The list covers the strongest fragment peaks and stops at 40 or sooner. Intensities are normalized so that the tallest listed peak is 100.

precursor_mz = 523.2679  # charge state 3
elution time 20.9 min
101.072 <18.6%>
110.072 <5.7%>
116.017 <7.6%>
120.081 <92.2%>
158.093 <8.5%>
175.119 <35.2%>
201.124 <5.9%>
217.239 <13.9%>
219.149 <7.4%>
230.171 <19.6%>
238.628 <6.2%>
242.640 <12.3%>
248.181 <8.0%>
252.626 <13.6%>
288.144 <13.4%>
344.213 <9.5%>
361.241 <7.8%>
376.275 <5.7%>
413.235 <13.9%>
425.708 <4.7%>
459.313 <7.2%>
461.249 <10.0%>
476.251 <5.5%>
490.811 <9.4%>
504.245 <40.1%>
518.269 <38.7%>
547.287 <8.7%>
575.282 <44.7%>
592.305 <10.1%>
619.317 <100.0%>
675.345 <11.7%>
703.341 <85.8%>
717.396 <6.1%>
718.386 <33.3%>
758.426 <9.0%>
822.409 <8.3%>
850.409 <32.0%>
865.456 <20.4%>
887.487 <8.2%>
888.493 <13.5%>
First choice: [TMT6plex]-NC[Carbamidomethyl]AQFVTGSQAR
ID confidence: 99%
Runners-up: none close
Formula: C62[13C]4H107N20[15N]O21S | Share of listed intensity explained: 77% | Protein match: ATP synthase peripheral stalk subunit d, mitochondrial (Atp5pd, P31399) | Position in protein: 100-111 | Taxon: Rattus norvegicus | Order not fixed by the main ion series: S9-A11
Identified fragments: 175.119 [y1], 461.249 [y4], 518.269 [y5], 619.317 [y6], 718.386 [y7], 865.456 [y8], 344.213 [b1], 504.245 [b2], 575.282 [b3], 703.341 [b4], 850.409 [b5], 158.093 [y1-NH3], 476.251 [a2], 547.287 [a3], 675.345 [a4], 822.409 [a5], 201.124 [int. VT], 101.072 [imm. Q], 120.081 [imm. F], 230.171 [cleaved tag]

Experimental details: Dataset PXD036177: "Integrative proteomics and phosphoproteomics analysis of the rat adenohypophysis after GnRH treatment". Organism of origin: Rattus norvegicus. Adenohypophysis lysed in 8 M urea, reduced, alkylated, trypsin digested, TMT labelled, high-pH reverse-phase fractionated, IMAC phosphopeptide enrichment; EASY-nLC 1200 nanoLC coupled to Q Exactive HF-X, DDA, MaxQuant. Conditions of this sample: material: adenohypophysis; multiplexed conditions: negative control and GnRH (gonadorelin) treated. Peptides were generated by digestion with trypsin. How were the ions fragmented? By HCD.